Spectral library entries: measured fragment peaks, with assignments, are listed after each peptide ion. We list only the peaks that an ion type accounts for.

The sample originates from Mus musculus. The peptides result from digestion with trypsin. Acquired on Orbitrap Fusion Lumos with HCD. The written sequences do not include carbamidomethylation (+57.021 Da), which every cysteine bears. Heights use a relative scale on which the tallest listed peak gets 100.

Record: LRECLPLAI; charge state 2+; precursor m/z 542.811
(132.102,12) y1
(183.148,13) internal-LP-CO
(203.139,25) y2
(211.143,14) internal-LP
(253.163,7) b2-NH3
(270.192,100) b2
(282.179,8) internal-PLA
(336.678,5) b5(2+)
(385.205,31) b6(2+)
(413.277,7) y4
(441.748,4) b7(2+)
(559.265,7) b4
(644.351,10) a5
(672.351,31) b5
(854.489,14) a7
(882.486,41) b7
(953.520,21) b8
Reliability: 99%

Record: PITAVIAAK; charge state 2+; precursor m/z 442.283
(129.101,6) y1-H2O
(130.086,5) y1-NH3
(147.112,10) y1
(183.149,100) a2
(211.144,25) b2
(218.150,8) y2
(272.160,13) y3-NH3
(284.197,6) a3
(289.187,18) y3
(312.191,8) b3
(383.227,9) b4
(385.248,9) y4-NH3
(402.270,7) y4
(433.276,5) precursor-H2O(2+)
(501.343,7) y5
(572.382,8) y6
(673.425,72) y7
(786.511,22) y8
Reliability: 99%

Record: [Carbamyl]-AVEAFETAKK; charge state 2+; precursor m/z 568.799
(120.081,64) immonium F
(129.102,50) y1-H2O
(147.112,25) y1
(214.119,42) b2
(275.206,18) y2
(343.160,43) b3
(414.200,23) b4
(706.371,24) y6-NH3
(723.406,39) y6
(794.441,55) y7
(905.471,22) y8-H2O
(923.484,100) y8
(1022.546,19) y9
Reliability: 85%

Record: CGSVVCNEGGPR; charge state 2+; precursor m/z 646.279
(133.043,8) a1
(175.119,8) y1
(218.059,19) b2
(287.080,25) b3-H2O
(305.092,51) b3
(376.166,6) a4
(386.150,21) b4-H2O
(386.216,15) y4
(404.162,10) b4
(515.255,8) y5
(629.296,24) y6
(637.277,8) precursor-H2O(2+)
(789.330,86) y7
(888.399,100) y8
(987.467,33) y9
(1074.497,21) y10
(1131.527,9) y11
Reliability: 99%